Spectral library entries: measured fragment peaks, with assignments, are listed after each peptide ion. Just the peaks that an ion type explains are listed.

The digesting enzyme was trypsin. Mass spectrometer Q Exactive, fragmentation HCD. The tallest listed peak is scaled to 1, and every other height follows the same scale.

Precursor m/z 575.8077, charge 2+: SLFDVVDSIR
1) 120.081 <0.64> (immonium F)
2) 173.128 <1.00> (a2)
3) 175.119 <0.16> (y1)
4) 201.124 <0.36> (b2)
5) 235.107 <0.07> (int(FD-CO))
6) 263.102 <0.15> (int(FD))
7) 375.235 <0.28> (y3)
8) 463.218 <0.04> (b4)
9) 490.260 <0.12> (y4)
10) 589.327 <0.32> (y5)
11) 688.398 <0.33> (y6)
12) 803.427 <0.44> (y7)
13) 950.493 <0.43> (y8)
Confidence in the match: near certain

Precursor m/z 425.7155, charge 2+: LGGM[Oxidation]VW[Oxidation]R
1) 112.087 <0.10> (immonium R-NH3)
2) 143.118 <0.09> (a2)
3) 158.092 <0.07> (y1-NH3)
4) 171.113 <0.13> (b2)
5) 175.119 <0.29> (y1)
6) 228.134 <0.06> (b3)
7) 360.168 <0.08> (y2-NH3)
8) 377.192 <0.11> (y2)
9) 476.261 <0.19> (y3)
10) 559.294 <0.04> (y4-CH4SO)
11) 616.319 <0.27> (y5-CH4SO)
12) 673.341 <1.00> (y6-CH4SO)
13) 680.317 <0.12> (y5)
14) 737.339 <0.44> (y6)
Confidence in the match: very likely

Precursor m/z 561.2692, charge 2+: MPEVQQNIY
1) 136.075 <1.00> (immonium Y)
2) 182.081 <0.52> (y1)
3) 229.099 <0.07> (b2)
4) 326.172 <0.17> (int(PEV))
5) 358.140 <0.18> (b3)
6) 392.181 <0.06> (y3-NH3)
7) 429.215 <0.11> (a4)
8) 454.227 <0.10> (int(PEVQ))
9) 457.212 <0.23> (b4)
10) 585.270 <0.22> (b5)
11) 713.328 <0.13> (b6)
12) 827.368 <0.08> (b7)
Confidence in the match: near certain